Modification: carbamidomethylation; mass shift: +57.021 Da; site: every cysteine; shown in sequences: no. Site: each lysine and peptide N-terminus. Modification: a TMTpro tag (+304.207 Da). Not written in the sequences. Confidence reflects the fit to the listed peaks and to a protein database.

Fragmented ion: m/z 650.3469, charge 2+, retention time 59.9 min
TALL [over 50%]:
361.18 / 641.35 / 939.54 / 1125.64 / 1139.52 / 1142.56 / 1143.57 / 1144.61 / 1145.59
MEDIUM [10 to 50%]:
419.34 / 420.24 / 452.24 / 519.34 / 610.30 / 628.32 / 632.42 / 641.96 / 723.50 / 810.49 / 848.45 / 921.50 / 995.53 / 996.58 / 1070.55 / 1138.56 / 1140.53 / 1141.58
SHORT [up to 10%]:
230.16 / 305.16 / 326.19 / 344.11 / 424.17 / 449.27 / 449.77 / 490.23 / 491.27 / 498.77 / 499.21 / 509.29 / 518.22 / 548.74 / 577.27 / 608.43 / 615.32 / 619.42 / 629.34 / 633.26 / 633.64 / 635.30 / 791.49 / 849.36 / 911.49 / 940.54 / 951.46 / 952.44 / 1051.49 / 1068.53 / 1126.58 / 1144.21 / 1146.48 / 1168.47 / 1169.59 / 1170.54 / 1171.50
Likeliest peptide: FGTLSEGER
Match confidence: high
Formula: C50[13C]7H91N13[15N]2O19
Intensity explained: 36%
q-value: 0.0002
Explained peaks: 344.11 -> y3-NH3, 361.18 -> y3, 452.24 -> b1, 490.23 -> y4, 491.27 -> b2-H2O, 509.29 -> b2, 577.27 -> y5, 610.30 -> b3, 641.35 -> prec-H2O++, 723.50 -> b4, 791.49 -> y7, 810.49 -> b5, 848.45 -> y8, 849.36 -> y8 isotope, 921.50 -> b6-H2O, 939.54 -> b6, 940.54 -> b6 isotope, 996.58 -> b7, 1125.64 -> b8, 1126.58 -> b8 isotope

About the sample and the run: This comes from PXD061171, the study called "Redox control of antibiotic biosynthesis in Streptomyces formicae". Organism(s): Streptomyces formicae. Sample details: material: whole-cell biomass; medium: SFM agar; time: 5 days growth. Enzymatic digestion was performed using trypsin. The measurements used Orbitrap Eclipse as the mass spectrometer and CID for fragmentation. Fragment m/z values are accurate only to about 0.5.